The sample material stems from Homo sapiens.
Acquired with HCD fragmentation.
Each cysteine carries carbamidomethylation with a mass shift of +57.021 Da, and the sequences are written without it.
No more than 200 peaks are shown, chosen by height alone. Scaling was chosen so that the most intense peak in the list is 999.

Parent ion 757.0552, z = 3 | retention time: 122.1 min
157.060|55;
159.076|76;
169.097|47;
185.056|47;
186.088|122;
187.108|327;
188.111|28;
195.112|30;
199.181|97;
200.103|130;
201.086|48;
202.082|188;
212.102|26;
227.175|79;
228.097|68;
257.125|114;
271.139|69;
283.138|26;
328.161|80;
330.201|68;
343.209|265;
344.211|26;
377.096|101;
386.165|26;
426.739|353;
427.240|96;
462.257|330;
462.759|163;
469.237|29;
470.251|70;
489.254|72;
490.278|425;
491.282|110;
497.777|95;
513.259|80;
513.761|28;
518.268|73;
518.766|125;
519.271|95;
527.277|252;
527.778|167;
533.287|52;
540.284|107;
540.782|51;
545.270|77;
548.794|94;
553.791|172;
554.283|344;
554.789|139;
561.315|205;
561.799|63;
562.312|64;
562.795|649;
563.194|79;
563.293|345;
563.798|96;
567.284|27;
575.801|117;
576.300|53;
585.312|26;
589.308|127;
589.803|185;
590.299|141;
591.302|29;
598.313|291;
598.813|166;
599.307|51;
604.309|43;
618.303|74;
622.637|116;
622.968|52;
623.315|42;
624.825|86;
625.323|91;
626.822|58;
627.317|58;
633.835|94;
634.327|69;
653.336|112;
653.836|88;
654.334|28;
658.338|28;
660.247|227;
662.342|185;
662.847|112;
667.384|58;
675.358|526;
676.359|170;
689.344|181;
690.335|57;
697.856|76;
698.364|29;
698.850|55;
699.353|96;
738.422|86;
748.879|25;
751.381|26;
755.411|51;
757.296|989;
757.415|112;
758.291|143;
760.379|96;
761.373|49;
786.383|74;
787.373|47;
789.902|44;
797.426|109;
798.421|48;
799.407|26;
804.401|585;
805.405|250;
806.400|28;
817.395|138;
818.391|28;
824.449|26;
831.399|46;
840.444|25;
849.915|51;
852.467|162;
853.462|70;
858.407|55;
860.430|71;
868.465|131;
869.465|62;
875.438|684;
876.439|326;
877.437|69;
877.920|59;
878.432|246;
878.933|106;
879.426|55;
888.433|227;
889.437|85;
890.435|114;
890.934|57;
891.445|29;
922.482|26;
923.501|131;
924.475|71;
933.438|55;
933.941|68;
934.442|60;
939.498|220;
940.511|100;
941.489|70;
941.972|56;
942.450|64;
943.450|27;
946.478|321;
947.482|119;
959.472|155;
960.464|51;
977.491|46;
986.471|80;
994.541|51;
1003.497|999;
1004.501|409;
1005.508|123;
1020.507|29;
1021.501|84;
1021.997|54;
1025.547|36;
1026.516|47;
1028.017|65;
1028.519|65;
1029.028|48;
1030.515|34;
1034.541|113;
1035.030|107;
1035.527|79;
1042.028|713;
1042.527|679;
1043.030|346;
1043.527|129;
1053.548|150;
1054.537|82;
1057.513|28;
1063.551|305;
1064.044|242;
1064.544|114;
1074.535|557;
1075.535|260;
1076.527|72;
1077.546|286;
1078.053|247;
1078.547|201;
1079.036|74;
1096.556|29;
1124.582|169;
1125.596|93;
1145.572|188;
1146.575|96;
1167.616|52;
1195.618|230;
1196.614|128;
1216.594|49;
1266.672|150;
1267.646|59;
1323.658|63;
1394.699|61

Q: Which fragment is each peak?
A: 169.10 y2-H2O, 185.06 b2-NH3, 186.09 int AN, 187.11 y2, 188.11 y2 iso1, 200.10 int AAG, 201.09 int AE, 202.08 b2, 212.10 int NP, 257.13 int AAN, 271.14 a3, 283.14 int NPA, 328.16 int AAAN, 343.21 y3, 344.21 y3 iso1, 386.17 int AAEN, 469.24 b5, 470.25 b10++, 489.25 int NAFR, 490.28 y4, 491.28 y4 iso1, 518.27 b11-H2O++, 518.77 b11-NH3++, 519.27 b11-NH3++ iso1, 527.28 b11++, 527.78 b11++ iso1, 553.79 b12-H2O++, 554.28 b12-NH3++, 554.79 b12-NH3++ iso1, 561.32 y5, 562.80 b12++, 563.29 b12++ iso1, 563.80 b12++ iso2, 589.31 b13-H2O++, 589.80 b13-NH3++, 598.31 b13++, 598.81 b13++ iso1, 624.83 b14-H2O++, 625.32 b14-NH3++, 633.84 b14++, 653.34 b15-H2O++, 653.84 b15-H2O++ iso1, 654.33 b15-H2O++ iso2, 662.34 b15++, 662.85 b15++ iso1, 675.36 y6, 676.36 y6 iso1, 689.34 b16-NH3++, 697.86 b16++, 698.36 b16++ iso1, 751.38 precursor-NH3+++, 786.38 y7-H2O, 787.37 y7-NH3, 797.43 b8, 804.40 y7, 805.41 y7 iso1, 858.41 y8-NH3, 868.47 b9, 869.47 b9 iso1, 875.44 y8, 876.44 y8 iso1, 877.44 y8 iso2, 890.44 b20++, 890.93 b20++ iso1, 922.48 b10-NH3, 939.50 b10, 941.49 y20-H2O++, 946.48 y9, 947.48 y9 iso1, 977.49 y21-NH3++, 986.47 y10-NH3, 1003.50 y10, 1004.50 y10 iso1, 1005.51 y10 iso2, 1025.55 a11, 1034.54 y22++, 1042.03 b22++, 1042.53 b22++ iso1, 1043.03 b22++ iso2, 1043.53 b22++ iso3, 1053.55 b11, 1057.51 y11-NH3, 1074.54 y11, 1075.54 y11 iso1, 1077.55 b23++, 1078.05 b23++ iso1, 1078.55 b23++ iso2, 1124.58 b12, 1145.57 y12, 1146.58 y12 iso1, 1195.62 b13, 1196.61 b13 iso1

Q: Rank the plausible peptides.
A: SNPAVRTAAANAAAGAAENAFRAP (high, 99%)

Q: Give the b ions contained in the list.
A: b2, b5, b8, b9, b10, b11, b12, b13, b14, b15, b16, b20, b22 and b23.

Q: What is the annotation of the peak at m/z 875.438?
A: m/z 875.438 represents y8, namely the last 8 residues (AENAFRAP), charge 1+.

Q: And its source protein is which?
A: Secretory carrier-associated membrane protein 3 (SCAMP3, O14828), residues 324 to 347.

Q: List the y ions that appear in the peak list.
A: y2, y3, y4, y5, y6, y7, y8, y9, y10, y11, y12 and y22.